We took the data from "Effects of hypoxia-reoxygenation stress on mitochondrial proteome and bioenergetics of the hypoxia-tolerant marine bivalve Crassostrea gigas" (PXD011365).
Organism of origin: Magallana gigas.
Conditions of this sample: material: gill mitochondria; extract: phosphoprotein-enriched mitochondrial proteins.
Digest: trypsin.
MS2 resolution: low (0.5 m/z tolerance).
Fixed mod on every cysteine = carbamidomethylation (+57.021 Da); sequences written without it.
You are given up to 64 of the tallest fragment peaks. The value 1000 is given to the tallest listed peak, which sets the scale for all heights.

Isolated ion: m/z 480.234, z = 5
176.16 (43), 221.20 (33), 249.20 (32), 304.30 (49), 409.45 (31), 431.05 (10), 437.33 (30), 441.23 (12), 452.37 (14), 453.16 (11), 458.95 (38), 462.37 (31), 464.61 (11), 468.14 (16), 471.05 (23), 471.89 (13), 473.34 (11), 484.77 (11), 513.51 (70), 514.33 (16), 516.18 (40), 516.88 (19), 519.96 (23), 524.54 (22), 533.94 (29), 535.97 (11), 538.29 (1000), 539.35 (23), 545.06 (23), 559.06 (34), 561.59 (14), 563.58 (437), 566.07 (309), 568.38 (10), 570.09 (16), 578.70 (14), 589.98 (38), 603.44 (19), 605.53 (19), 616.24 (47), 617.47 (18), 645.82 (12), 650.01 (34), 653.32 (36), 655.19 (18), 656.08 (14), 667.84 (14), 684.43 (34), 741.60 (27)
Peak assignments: y(2) +ER 304.30, y(10) 2+ 589.98, b(2) +FT 249.20, b(15) 3+ 566.07, a(2) 221.20
Rank 1: FTVDKVNFHMFDVGGQRDER [very high, 99%]
Explained intensity: 16%
Bonds covered: 4 of 19
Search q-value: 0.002
Neutral mass: 2396.134 Da
Residues whose order the peaks leave open: F1-T2, V3-M10, F11-G15, Q16-D18, E19-R20